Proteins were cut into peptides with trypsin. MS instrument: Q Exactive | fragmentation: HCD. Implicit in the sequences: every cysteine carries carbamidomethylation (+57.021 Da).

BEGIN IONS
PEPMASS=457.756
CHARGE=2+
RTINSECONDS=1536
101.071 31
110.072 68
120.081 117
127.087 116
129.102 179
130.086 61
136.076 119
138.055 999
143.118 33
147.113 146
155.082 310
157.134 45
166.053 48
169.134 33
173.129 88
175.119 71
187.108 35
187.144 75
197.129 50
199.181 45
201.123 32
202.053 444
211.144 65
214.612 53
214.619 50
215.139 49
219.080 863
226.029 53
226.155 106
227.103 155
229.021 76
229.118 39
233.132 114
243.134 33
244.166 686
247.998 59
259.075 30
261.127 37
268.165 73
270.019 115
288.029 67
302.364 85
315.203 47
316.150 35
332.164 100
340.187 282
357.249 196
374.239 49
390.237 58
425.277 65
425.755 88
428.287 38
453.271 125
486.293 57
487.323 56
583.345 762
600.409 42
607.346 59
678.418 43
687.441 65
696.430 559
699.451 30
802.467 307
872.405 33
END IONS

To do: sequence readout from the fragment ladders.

Precursor m/z 457.756 at 2+ works out to 913.497 Da neutral mass.

y-ion series, C-terminus onward, starting at 19.018 (water plus a proton):
y1 147.113: +128.095 = K
y2 244.166: +97.053 = P
y3 357.249: +113.083 = L/I
y4 486.293: +129.044 = E
y5 583.345: +97.052 = P
y6 696.430: +113.085 = L/I
From the last y ion up to MH+: 218.07 = a gap that fits A + M(+15.99), or M + S (order open)

From the N-terminus, the b series, with one proton (1.007) as its origin:
b2 219.080: +218.073 = a gap that fits A + M(+15.99), or M + S (order open)
b3 332.164: +113.084 = L/I

Sequence with mass gaps: [218.073]LPELPK. Leu and Ile weigh the same, so both are written L.

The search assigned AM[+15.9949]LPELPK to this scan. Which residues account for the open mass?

- AM[+15.9949]: calculated 218.073, observed 218.073
Calculated mass 913.494 Da; observed 913.497 Da.

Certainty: firm
Ion assignments: [(129.102, "y1-H2O"), (130.086, "y1-NH3"), (147.113, "y1"), (155.082, "b2-CH4SO"), (219.080, "b2"), (226.155, "y2-H2O"), (244.166, "y2"), (268.165, "b3-CH4SO"), (332.164, "b3"), (340.187, "int LPE"), (357.249, "y3"), (425.755, "prec-CH4SO 2+"), (453.271, "int LPEL"), (486.293, "y4"), (583.345, "y5"), (607.346, "b6-CH4SO"), (678.418, "y6-H2O"), (696.430, "y6")]